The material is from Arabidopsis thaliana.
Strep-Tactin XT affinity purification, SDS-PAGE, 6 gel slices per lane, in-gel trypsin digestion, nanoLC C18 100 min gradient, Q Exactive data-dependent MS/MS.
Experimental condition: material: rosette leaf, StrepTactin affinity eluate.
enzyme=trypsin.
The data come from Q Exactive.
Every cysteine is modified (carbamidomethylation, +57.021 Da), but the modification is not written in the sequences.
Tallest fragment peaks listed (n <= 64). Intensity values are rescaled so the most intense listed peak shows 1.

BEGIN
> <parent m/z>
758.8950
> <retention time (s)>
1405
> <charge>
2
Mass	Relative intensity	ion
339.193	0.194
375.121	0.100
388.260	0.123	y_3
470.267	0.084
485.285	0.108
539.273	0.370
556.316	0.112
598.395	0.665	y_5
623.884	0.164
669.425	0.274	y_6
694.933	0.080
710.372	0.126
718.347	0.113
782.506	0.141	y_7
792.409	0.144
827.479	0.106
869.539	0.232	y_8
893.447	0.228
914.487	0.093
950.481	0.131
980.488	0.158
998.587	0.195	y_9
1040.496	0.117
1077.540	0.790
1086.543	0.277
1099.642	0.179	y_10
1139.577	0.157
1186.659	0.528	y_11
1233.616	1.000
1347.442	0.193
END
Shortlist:
- SGDASTESIAPLQLK [near certain, 99%]
Calculated monoisotopic mass: 1515.7781 Da | Precursor neutral mass: 1515.775 Da